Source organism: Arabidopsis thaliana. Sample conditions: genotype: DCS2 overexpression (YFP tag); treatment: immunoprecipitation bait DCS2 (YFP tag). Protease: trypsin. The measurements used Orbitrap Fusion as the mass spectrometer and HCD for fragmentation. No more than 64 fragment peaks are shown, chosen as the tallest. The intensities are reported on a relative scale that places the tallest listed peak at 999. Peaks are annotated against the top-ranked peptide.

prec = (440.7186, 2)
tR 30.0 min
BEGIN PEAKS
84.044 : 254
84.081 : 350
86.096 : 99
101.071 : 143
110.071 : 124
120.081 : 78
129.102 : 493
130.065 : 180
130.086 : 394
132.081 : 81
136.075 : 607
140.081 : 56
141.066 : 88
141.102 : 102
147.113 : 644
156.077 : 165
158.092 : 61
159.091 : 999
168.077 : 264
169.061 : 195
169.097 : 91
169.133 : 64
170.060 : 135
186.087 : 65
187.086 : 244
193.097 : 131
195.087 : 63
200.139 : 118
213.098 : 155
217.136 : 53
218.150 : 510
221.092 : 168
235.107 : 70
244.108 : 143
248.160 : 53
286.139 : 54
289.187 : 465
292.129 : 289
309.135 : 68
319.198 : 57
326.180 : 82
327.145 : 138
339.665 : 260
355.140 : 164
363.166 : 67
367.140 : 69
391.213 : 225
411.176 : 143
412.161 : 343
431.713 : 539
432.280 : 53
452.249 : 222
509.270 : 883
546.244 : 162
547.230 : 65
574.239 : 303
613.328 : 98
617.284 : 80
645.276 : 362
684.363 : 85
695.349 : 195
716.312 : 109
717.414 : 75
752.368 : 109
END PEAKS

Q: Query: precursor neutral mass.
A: Multiplying (m/z − 1.00728) by 2 gives a neutral mass of 879.423 Da.

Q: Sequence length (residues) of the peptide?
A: The peptide has 8 residues.

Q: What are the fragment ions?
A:
y(1)	147.113
y(2)	218.150
y(3)	289.187
y(4)	452.249
y(5)	509.270
y(6)	695.349
y(7)	752.368
b(2)	186.087
y(1)-H2O	129.102
y(1)-NH3	130.086
y(2)-H2O	200.139
y(6)-NH3 2+	339.665
b(2)-H2O	168.077
b(2)-NH3	169.061
b(3)-NH3	355.140
b(4)-H2O	411.176
b(4)-NH3	412.161
b(5)-H2O	574.239
b(6)-H2O	645.276
b(7)-H2O	716.312
a(1)	101.071
a(2)	158.092
parent-H2O 2+	431.713
GY-CO internal	193.097
GY internal	221.092
YA internal	235.107
GW internal	244.108
GYA internal	292.129
GYAA internal	363.166
imm Q-NH3	84.044
imm K-NH3	84.081
imm Y	136.075
imm W	159.091

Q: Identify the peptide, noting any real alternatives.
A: QGWGYAAK, 99%

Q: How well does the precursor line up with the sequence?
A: -1.4 ppm, based on a calculated m/z of 440.7192.

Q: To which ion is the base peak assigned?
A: m/z 159.091: imm W, the immonium ion of tryptophan.

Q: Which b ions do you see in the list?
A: b2.